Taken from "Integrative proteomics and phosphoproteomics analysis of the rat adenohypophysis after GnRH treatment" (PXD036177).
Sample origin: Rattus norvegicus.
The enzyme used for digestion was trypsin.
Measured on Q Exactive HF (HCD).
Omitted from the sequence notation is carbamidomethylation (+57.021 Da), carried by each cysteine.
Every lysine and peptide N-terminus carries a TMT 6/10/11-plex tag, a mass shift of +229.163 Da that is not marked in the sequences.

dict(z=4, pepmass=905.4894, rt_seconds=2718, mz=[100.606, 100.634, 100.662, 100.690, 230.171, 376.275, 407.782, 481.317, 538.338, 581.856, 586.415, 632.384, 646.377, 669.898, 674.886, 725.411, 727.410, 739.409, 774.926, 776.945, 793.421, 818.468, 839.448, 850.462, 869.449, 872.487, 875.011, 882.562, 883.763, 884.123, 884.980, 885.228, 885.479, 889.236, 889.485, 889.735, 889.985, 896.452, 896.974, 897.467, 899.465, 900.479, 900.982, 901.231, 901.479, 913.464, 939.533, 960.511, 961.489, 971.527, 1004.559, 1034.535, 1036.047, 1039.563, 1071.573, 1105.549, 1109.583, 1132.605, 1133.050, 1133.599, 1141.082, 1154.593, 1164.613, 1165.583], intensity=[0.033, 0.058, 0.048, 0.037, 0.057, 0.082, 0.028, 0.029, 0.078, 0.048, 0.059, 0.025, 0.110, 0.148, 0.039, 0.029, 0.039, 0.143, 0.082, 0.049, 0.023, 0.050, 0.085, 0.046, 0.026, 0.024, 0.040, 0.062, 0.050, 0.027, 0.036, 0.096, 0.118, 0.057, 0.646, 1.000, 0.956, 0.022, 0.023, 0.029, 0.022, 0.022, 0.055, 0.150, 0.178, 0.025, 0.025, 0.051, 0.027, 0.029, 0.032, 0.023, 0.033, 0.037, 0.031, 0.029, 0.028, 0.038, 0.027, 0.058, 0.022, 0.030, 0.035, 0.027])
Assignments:
  376.275 y1 +K
  586.415 y3 +PL
  882.562 y6 +PAQ
  669.898 y9²⁺ +NWR
  727.410 y10²⁺ +D
  776.945 y11²⁺ +V
  850.462 y12²⁺ +M(ox)
  971.527 y14²⁺ +EL
  1036.047 y15²⁺ +E
  1071.573 y16²⁺ +A
  407.782 b3²⁺ +KLN
  481.317 b4²⁺ +F
  538.338 b5²⁺ +N
  581.856 b6²⁺ +S
  646.377 b7²⁺ +E
  674.886 b8²⁺ +G
  739.409 b9²⁺ +E
  774.926 b10²⁺ +A
  839.448 b11²⁺ +E
  960.511 b13²⁺ +EL
  1141.082 b16²⁺ +M(ox)VD
  818.468 y12-CH4SO²⁺
  939.533 y14-CH4SO²⁺
  1039.563 y16-CH4SO²⁺
  889.485 p-CH4SO⁴⁺
  900.982 p-H2O⁴⁺
  901.231 p-NH3⁴⁺
  230.171 intact tag
  889.735 p-CH4SO⁴⁺ M+1
  889.985 p-CH4SO⁴⁺ M+2
  901.479 p-NH3⁴⁺ M+1
Peptide: KLNFNSEGEAEELM(ox)VDNWRPAQPLK (prob. 99%)
Chemical formula: C152[13C]12H259N38[15N]3O48S
Calculated monoisotopic mass: 3617.9121 Da
Precursor mass error: +4.5 ppm
Intensity explained: 78%
Stretches of unproven order: K1-N3, E12-L13, N17-R19, P20-Q22, P23-L24